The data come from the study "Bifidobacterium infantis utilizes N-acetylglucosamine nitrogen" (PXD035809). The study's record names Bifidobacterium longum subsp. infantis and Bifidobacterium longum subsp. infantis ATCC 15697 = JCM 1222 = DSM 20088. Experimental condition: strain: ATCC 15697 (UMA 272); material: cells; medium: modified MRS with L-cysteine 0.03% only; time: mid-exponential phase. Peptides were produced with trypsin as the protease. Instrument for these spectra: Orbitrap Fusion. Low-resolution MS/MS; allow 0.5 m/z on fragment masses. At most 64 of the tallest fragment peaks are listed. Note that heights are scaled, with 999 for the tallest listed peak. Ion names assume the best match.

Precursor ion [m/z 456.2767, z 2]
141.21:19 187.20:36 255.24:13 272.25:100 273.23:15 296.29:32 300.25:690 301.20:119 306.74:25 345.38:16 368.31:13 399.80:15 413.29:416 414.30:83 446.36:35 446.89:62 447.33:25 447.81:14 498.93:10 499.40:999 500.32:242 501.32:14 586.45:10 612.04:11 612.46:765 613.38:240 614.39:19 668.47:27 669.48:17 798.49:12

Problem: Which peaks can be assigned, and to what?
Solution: 499.40 [y4], 612.46 [y5 +I], 306.74 [y5(2+)], 300.25 [b2 +LW], 413.29 [b3 +I], 272.25 [a2], 414.30 [b3 13C], 500.32 [y4 13C], 613.38 [y5 13C]

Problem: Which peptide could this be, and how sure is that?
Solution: LWIPVQR, 0.90

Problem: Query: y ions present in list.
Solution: y4 and y5.

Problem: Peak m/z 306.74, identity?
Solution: Peak at m/z 306.74, assigned y5(2+): the last 5 residues (IPVQR), charge 2+.